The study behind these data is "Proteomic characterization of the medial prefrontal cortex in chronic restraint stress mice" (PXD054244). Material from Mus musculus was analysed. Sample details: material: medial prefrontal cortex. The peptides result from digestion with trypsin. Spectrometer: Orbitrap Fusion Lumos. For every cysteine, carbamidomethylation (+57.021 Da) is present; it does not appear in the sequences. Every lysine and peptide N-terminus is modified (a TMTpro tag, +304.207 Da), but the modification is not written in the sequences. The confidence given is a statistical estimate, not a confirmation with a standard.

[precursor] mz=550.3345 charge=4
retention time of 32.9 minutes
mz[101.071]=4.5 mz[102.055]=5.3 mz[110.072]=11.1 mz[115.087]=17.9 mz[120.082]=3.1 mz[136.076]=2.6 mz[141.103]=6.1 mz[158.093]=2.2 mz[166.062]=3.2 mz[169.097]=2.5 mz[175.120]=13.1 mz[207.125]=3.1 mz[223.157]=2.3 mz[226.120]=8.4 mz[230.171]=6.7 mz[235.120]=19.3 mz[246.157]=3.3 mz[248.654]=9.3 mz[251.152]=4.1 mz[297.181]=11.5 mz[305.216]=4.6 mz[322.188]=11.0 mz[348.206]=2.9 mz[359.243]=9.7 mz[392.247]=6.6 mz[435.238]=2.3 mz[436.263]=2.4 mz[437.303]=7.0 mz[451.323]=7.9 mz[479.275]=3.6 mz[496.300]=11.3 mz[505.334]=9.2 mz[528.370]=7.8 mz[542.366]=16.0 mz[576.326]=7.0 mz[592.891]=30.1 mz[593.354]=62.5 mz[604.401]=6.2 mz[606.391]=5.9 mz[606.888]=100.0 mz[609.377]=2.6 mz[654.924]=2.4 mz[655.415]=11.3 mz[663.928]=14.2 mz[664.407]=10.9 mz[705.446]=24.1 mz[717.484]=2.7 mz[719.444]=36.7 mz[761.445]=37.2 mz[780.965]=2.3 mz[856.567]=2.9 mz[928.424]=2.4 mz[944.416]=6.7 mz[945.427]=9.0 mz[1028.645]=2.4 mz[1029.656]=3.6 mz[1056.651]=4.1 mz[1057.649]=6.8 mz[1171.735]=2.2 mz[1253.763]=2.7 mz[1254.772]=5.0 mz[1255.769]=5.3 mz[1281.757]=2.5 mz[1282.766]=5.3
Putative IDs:
1. SIVIRPLEPQPAPHLAR	firm
Modified residues: only the fixed ones
Matched intensity: 68%
Cleavages seen: 13 of 16
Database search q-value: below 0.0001
Source protein: 116 kDa U5 small nuclear ribonucleoprotein component (Eftud2, O08810)
Species: Mus musculus
Observed mass: 2197.309 Da
Annotated peaks: {"immonium Q": 101.071, "immonium E": 102.055, "immonium H": 110.072, "int. PA-CO": 141.103, "y1-NH3": 158.093, "int. PA": 169.097, "y1": 175.120, "int. PH-CO": 207.125, "int. HL-CO": 223.157, "int. PQ": 226.120, "int. PH": 235.120, "y2": 246.157, "y4²⁺": 248.654, "int. HL": 251.152, "y5²⁺": 297.181, "intact tag": 305.216, "int. HLA": 322.188, "int. PHL": 348.206, "y3": 359.243, "b1": 392.247, "y4-NH3": 479.275, "y4": 496.300, "b2": 505.334, "b7²⁺": 542.366, "y5-NH3": 576.326, "y5": 593.354, "b3": 604.401, "b8²⁺": 606.888, "b9²⁺": 655.415, "b4": 717.484, "b10²⁺": 719.444, "y7": 761.445, "b5-NH3": 856.567}